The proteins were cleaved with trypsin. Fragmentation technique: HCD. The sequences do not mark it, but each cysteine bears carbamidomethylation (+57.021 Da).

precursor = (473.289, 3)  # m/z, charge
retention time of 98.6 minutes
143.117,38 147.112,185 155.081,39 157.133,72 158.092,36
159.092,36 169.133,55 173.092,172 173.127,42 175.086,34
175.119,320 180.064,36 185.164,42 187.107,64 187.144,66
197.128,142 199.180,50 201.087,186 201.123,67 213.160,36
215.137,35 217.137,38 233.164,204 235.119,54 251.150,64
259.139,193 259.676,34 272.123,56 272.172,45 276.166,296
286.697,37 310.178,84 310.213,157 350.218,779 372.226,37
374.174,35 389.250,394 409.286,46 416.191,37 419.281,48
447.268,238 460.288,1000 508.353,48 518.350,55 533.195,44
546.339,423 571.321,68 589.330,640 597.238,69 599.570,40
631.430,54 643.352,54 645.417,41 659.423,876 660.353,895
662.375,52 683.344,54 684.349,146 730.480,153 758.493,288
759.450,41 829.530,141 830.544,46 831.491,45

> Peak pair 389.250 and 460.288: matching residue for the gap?
Spacing 71.038 -> alanine (A), residue mass 71.037.

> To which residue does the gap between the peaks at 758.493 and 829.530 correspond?
Between the peaks lies a gap of 71.037, matching alanine (A), for which the residue mass is 71.037.

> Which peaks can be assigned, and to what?
y(1) +R 175.119, y(2) +T 276.166, y(3) +L 389.250, y(4) +A 460.288, y(5) +E 589.330, b(2) +VL 213.160, b(3) +H 350.218, b(4) +P 447.268, b(5) +V 546.339, b(6) +L 659.423, b(7) +V 758.493, b(8) +A 829.530, y(1)-NH3 158.092, y(2)-NH3 259.139, y(3)-NH3 372.226, y(5)-H2O 571.321, b(4)-H2O(2+) 215.137, a(2) 185.164, a(6) 631.430, int PV-CO 169.133, int AE-CO 173.092, int PV 197.128, int AE 201.087, int HP 235.119, int LH 251.150, int AEA 272.123, int PVL 310.213

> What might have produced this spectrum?
1. VLHPVLVAEALTR (prob. 99%)